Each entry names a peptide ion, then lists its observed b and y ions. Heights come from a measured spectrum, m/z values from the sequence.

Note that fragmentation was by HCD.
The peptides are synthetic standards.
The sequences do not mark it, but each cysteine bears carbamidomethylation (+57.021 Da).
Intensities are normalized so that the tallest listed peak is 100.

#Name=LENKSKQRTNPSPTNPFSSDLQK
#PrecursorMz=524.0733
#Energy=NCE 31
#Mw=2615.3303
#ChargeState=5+
# Peak m/z | height | label
147.113 | 38 | y1
243.134 | 14 | b2
275.171 | 12 | y2
357.177 | 3 | b3
388.255 | 13 | y3
400.555 | 3 | b10^3+
432.905 | 6 | b11^3+
461.237 | 36 | y8^2+
461.916 | 37 | b12^3+
485.272 | 3 | b4
494.267 | 12 | b13^3+
503.282 | 13 | y4
527.950 | 12 | b14^3+
565.964 | 28 | b15^3+
572.304 | 4 | b5
590.314 | 22 | y5
600.328 | 24 | b10^2+
648.855 | 7 | b11^2+
677.346 | 100 | y6
692.371 | 89 | b12^2+
791.421 | 28 | b14^2+
824.415 | 20 | y7
848.442 | 12 | b15^2+
921.468 | 7 | y8
END

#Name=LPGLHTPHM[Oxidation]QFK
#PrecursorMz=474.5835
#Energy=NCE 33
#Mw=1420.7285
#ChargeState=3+
# Peak m/z | height | label
147.113 | 100 | y1
211.144 | 15 | b2
268.166 | 17 | b3
294.181 | 13 | y2
353.671 | 6 | y5^2+
402.197 | 22 | y6^2+
452.721 | 7 | y7^2+
521.250 | 23 | y8^2+
564.785 | 8 | b10^2+
569.275 | 20 | y4
606.303 | 49 | y10^2+
654.830 | 82 | y11^2+
706.334 | 12 | y5
803.387 | 44 | y6
904.435 | 16 | y7
END

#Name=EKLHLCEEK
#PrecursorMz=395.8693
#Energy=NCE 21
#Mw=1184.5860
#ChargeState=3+
# Peak m/z | height | label
147.113 | 25 | y1
254.648 | 5 | b4^2+
258.145 | 30 | b2
276.155 | 47 | y2
283.118 | 4 | y4^2+
311.190 | 2 | b5^2+
339.660 | 44 | y5^2+
391.205 | 4 | b6^2+
405.198 | 9 | y3
408.189 | 39 | y6^2+
455.726 | 23 | b7^2+
464.731 | 100 | y7^2+
508.288 | 15 | b4
520.247 | 47 | b8^2+
528.779 | 21 | y8^2+
565.229 | 49 | y4
678.313 | 40 | y5
815.372 | 3 | y6
END

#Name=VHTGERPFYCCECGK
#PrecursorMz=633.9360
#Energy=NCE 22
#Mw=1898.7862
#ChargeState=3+
# Peak m/z | height | label
147.113 | 1 | y1
204.134 | 1 | y2
237.135 | 39 | b2
338.182 | 5 | b3
340.677 | 1 | b6^2+
364.165 | 2 | y3
493.208 | 1 | y4
544.270 | 1 | b9^2+
624.285 | 4 | b10^2+
688.781 | 1 | y10^2+
704.300 | 1 | b11^2+
753.302 | 1 | y11^2+
768.822 | 2 | b12^2+
781.813 | 16 | y12^2+
813.269 | 1 | y6
832.337 | 100 | y13^2+
848.837 | 1 | b13^2+
877.348 | 1 | b14^2+
900.866 | 2 | y14^2+
END

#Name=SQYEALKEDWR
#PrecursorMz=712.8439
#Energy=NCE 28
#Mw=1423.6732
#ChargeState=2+
# Peak m/z | height | label
175.119 | 8 | y1
216.098 | 42 | b2
361.198 | 100 | y2
379.161 | 9 | b3
476.225 | 3 | y3
508.204 | 6 | b4
523.767 | 3 | y8^2+
579.241 | 6 | b5
605.299 | 33 | y9^2+
669.328 | 2 | y10^2+
692.325 | 2 | b6
733.363 | 22 | y5
846.447 | 16 | y6
917.484 | 23 | y7
949.463 | 3 | b8
1046.526 | 23 | y8
1064.490 | 46 | b9
1209.590 | 33 | y9
END

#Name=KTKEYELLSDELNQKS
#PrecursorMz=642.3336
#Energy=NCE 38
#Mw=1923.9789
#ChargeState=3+
# Peak m/z | height | label
106.050 | 11 | y1
230.150 | 38 | b2
234.145 | 90 | y2
358.245 | 22 | b3
362.203 | 33 | y3
390.200 | 17 | b6^2+
417.204 | 14 | y7^2+
446.742 | 28 | b7^2+
476.246 | 80 | y4
487.287 | 18 | b4
503.284 | 6 | b8^2+
589.330 | 41 | y5
604.314 | 10 | b10^2+
650.351 | 25 | b5
718.373 | 39 | y6
779.393 | 66 | b6
833.400 | 31 | y7
892.477 | 100 | b7
920.432 | 80 | y8
1005.562 | 14 | b8
1033.516 | 19 | y9
1207.620 | 5 | b10
1336.663 | 6 | b11
END

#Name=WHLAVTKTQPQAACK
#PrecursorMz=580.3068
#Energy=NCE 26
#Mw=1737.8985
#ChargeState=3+
# Peak m/z | height | label
147.113 | 5 | y1
324.146 | 60 | b2
337.668 | 7 | y6^2+
378.181 | 4 | y3
401.697 | 1 | y7^2+
437.230 | 18 | b3
449.218 | 5 | y4
452.221 | 1 | y8^2+
469.266 | 1 | b8^2+
508.267 | 5 | b4
516.269 | 6 | y9^2+
533.296 | 4 | b9^2+
566.793 | 12 | y10^2+
577.276 | 1 | y5
607.335 | 6 | b5
616.327 | 11 | y11^2+
645.851 | 1 | b11^2+
651.845 | 42 | y12^2+
674.329 | 43 | y6
681.370 | 1 | b12^2+
708.383 | 100 | b6
708.387 | 100 | y13^2+
716.888 | 3 | b13^2+
776.917 | 7 | y14^2+
796.904 | 1 | b14^2+
802.388 | 4 | y7
836.478 | 2 | b7
903.435 | 11 | y8
1031.530 | 1 | y9
1065.584 | 1 | b9
1132.578 | 1 | y10
END

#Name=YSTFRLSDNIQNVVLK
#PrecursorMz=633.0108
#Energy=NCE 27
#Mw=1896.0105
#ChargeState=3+
# Peak m/z | height | label
147.113 | 16 | y1
251.103 | 31 | b2
260.197 | 19 | y2
286.692 | 1 | y5^2+
328.164 | 1 | b5^2+
350.721 | 5 | y6^2+
352.150 | 1 | b3
359.265 | 12 | y3
384.706 | 1 | b6^2+
407.263 | 6 | y7^2+
428.222 | 1 | b7^2+
458.334 | 6 | y4
464.285 | 2 | y8^2+
485.735 | 3 | b8^2+
521.798 | 1 | y9^2+
542.757 | 12 | b9^2+
565.314 | 1 | y10^2+
572.377 | 30 | y5
599.299 | 6 | b10^2+
621.856 | 1 | y11^2+
655.320 | 5 | b5
663.328 | 2 | b11^2+
699.907 | 6 | y12^2+
700.435 | 67 | y6
720.349 | 6 | b12^2+
768.404 | 3 | b6
769.884 | 5 | b13^2+
773.441 | 18 | y13^2+
813.519 | 10 | y7
819.418 | 2 | b14^2+
823.965 | 100 | y14^2+
855.436 | 3 | b7
867.481 | 75 | y15^2+
875.960 | 1 | b15^2+
927.562 | 7 | y8
970.463 | 8 | b8
1042.589 | 3 | y9
1084.506 | 26 | b9
1129.621 | 1 | y10
1197.590 | 5 | b10
1242.705 | 1 | y11
1325.648 | 1 | b11
END

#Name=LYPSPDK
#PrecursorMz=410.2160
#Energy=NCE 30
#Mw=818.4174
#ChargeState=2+
# Peak m/z | height | label
147.113 | 17 | y1
262.140 | 7 | y2
272.142 | 30 | y5^2+
277.155 | 11 | b2
359.193 | 92 | y3
446.225 | 24 | y4
543.277 | 100 | y5
706.341 | 7 | y6
END

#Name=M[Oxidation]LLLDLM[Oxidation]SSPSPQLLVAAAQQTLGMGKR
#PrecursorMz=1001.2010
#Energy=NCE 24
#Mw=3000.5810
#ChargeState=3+
# Peak m/z | height | label
175.119 | 11 | y1
261.127 | 32 | b2
360.235 | 3 | y3
374.211 | 68 | b3
487.295 | 21 | b4
548.297 | 4 | y5
580.814 | 3 | y11^2+
602.322 | 33 | b5
616.332 | 5 | y12^2+
715.406 | 14 | b6
862.441 | 13 | b7
890.488 | 5 | y8
891.506 | 6 | y17^2+
949.473 | 13 | b8
983.549 | 100 | y19^2+
1018.546 | 18 | y9
1027.065 | 35 | y20^2+
1036.505 | 15 | b9
1070.581 | 52 | y21^2+
1089.583 | 6 | y10
1144.099 | 44 | y22^2+
1160.620 | 6 | y11
1200.641 | 28 | y23^2+
1231.658 | 9 | y12
1258.154 | 51 | y24^2+
1314.696 | 28 | y25^2+
END